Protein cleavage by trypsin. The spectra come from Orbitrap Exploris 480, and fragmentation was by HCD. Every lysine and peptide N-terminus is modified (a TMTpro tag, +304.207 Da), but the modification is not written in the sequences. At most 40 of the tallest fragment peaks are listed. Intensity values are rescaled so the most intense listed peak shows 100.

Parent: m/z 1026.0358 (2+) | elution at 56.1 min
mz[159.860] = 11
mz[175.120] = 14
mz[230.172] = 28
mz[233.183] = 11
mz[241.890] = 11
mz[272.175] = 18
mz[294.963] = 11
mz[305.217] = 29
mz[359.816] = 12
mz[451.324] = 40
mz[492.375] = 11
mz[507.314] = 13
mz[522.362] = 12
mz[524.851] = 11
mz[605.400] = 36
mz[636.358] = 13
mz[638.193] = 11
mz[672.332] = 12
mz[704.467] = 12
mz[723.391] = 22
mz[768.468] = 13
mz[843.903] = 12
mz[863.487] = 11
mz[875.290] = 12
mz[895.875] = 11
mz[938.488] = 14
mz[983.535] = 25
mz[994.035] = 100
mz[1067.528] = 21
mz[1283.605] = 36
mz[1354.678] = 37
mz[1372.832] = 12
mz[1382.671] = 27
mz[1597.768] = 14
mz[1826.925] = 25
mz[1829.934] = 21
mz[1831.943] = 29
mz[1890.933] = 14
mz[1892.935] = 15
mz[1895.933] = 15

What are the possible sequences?
TTESSQESEVM[+15.9949]AK (secure)

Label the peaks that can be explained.
451.324 y1, 522.362 y2, 768.468 y4, 507.314 b2, 636.358 b3, 723.391 b4, 938.488 b6, 1067.528 b7, 1283.605 b9, 1382.671 b10, 605.400 y3-CH4SO, 704.467 y4-CH4SO, 1354.678 a10, 994.035 parent-CH4SO^2, 305.217 tag ion

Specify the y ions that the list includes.
y1, y2 and y4.